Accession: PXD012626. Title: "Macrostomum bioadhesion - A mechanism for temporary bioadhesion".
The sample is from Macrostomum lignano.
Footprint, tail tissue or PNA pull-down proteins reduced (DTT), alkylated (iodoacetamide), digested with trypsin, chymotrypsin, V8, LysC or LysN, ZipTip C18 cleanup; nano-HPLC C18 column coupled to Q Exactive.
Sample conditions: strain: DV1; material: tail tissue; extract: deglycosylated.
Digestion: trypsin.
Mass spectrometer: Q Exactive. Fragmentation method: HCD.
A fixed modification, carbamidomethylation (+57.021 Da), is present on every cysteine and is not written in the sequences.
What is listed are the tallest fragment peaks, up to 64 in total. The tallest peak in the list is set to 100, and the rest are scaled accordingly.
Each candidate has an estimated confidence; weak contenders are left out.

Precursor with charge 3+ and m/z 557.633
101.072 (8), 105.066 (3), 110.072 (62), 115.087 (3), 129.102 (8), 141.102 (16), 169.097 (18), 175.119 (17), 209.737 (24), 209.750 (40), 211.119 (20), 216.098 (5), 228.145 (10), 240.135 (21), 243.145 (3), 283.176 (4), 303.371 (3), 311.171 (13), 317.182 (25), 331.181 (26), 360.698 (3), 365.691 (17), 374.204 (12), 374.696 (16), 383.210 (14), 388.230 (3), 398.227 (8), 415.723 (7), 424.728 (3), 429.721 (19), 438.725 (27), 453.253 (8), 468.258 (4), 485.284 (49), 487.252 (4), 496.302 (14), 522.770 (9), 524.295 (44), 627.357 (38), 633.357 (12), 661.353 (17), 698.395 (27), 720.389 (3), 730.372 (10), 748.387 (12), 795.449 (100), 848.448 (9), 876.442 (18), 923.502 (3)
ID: ARPAGAHSQPAAAPAAAR
Probability correct: 0.99
Modified residues: none | Formula: C70H115N27O21 | Calculated monoisotopic mass: 1669.8761 Da | Intensity explained: 82% | Backbone bonds with an ion: 11 of 17 | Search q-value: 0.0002 | Observed mass: 1669.877 Da | Stretches of unproven order: A1-R2, P3-G5
Annotation: immonium Q (101.07), immonium H (110.07), int PA-CO (141.10), int PA (169.10), y1 (175.12), b2-NH3 (211.12), int SQ (216.10), b2 (228.15), int PAA (240.14), y5++ (243.15), int PAAA (311.17), b7++ (331.18), b8-H2O++ (365.69), b8++ (374.70), y4 (388.23), y9++ (398.23), b9-H2O++ (429.72), b9++ (438.73), b5 (453.25), y5-NH3 (468.26), y5 (485.28), b10++ (487.25), a6 (496.30), b11++ (522.77), b6 (524.30), y7 (627.36), a7 (633.36), b7 (661.35), y8 (698.40), a8 (720.39), b8-H2O (730.37), b8 (748.39), y9 (795.45), a9 (848.45), b9 (876.44), y10 (923.50)